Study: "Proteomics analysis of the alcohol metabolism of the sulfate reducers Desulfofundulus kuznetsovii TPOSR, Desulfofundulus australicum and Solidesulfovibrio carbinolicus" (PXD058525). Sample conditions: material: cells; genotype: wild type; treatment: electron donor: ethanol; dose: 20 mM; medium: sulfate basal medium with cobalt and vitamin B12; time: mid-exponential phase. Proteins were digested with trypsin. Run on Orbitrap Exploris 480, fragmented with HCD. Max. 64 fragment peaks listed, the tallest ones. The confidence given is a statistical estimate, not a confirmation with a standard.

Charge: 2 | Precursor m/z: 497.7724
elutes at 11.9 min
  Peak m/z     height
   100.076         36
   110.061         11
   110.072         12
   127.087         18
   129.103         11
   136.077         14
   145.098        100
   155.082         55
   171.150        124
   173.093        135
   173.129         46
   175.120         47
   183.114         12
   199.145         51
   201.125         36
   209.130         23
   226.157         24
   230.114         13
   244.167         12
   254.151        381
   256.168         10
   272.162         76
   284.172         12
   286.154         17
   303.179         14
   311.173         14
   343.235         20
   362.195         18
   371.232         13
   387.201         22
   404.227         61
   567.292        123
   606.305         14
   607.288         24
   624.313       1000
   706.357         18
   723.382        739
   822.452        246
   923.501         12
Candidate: ATVVGYTQR (0.99)
Calculated monoisotopic mass: 993.5243 Da
Error: +5.9 ppm
Matched intensity: 96%
Backbone bonds with an ion: 8 of 8
From protein: Phenylacetate-coenzyme A ligase (C3Y92_11740, A0A4P6HLJ0)
Residues: 97-105
Observed mass: 993.530 Da
Residues whose order the peaks leave open: none
Fragment matches: 175.120 = y1 | 303.179 = y2 | 404.227 = y3 | 567.292 = y4 | 624.313 = y5 | 723.382 = y6 | 362.195 = y6^2+ | 822.452 = y7 | 923.501 = y8 | 173.093 = b2 | 272.162 = b3 | 371.232 = b4 | 286.154 = y2-NH3 | 387.201 = y3-NH3 | 606.305 = y5-H2O | 607.288 = y5-NH3 | 706.357 = y6-NH3 | 155.082 = b2-H2O | 254.151 = b3-H2O | 145.098 = a2 | 244.167 = a3 | 343.235 = a4 | 171.150 = internal VV-CO | 173.129 = internal TV-CO | 183.114 = internal TV-H2O | 199.145 = internal VV | 201.125 = internal TV | 230.114 = internal TQ | 256.168 = internal VVG | 136.077 = immonium Y